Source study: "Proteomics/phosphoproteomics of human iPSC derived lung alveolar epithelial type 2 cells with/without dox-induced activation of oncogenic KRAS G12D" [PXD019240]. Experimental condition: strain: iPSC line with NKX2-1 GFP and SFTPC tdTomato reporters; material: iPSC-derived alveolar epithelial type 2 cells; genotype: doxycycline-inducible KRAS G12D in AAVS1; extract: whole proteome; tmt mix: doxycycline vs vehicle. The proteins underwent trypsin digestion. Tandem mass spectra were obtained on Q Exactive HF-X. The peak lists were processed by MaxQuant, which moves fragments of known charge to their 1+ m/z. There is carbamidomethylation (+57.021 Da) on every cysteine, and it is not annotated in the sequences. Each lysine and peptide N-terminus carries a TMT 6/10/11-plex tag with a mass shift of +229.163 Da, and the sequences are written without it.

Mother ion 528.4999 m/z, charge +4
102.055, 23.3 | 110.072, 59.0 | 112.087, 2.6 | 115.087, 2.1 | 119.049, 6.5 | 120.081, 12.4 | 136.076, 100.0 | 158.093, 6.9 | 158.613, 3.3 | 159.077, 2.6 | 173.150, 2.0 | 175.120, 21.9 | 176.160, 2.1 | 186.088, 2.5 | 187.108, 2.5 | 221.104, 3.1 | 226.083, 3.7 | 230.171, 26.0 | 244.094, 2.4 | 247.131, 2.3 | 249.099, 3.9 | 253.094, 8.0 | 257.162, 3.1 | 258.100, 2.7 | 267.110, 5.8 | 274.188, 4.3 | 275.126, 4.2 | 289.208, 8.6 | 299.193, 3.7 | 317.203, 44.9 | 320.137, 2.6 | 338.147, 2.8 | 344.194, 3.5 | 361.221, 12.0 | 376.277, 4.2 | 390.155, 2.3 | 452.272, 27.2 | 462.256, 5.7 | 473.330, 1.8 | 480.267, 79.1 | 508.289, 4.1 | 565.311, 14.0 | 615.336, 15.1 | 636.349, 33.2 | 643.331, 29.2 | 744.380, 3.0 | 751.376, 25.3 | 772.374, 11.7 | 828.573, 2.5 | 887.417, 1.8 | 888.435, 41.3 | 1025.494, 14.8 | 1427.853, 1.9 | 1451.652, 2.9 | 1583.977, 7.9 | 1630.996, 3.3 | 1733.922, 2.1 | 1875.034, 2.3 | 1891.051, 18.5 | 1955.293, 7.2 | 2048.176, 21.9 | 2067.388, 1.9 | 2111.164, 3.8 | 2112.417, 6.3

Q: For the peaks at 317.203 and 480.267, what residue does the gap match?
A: The gap comes to 163.064. The residue that fits is tyrosine (Y), residue mass 163.063.

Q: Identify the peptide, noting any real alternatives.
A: SYYENAEHHDAGFSVR
Confidence: very strong, 99%

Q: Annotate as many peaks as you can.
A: 102.055: immonium E; 110.072: immonium H; 112.087: immonium R-NH3; 120.081: immonium F; 136.076: immonium Y; 158.093: y1-NH3; 175.120: y1; 186.088: int(NA); 187.108: int(SV); 226.083: int(EN-H2O); 230.171: tag ion; 244.094: int(EN); 247.131: int(HH-CO); 249.099: int(EH-H2O); 253.094: int(HD); 257.162: y2-NH3; 267.110: int(EH); 274.188: y2; 275.126: int(HH); 289.208: a1; 317.203: b1; 320.137: int(AEH-H2O); 338.147: int(AEH); 344.194: y3-NH3; 361.221: y3; 390.155: int(HHD); 452.272: a2; 462.256: b2-H2O; 480.267: b2; 508.289: y4; 565.311: y5; 615.336: a3; 636.349: y6; 643.331: b3; 744.380: a4; 751.376: y7; 772.374: b4; 888.435: y8; 1025.494: y9

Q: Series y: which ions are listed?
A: y1, y2, y3, y4, y5, y6, y7, y8 and y9.

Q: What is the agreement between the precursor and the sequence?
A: Taking 528.5000 as the calculated m/z, the error equals -0.1 ppm.

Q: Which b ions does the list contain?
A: b1, b2, b3 and b4.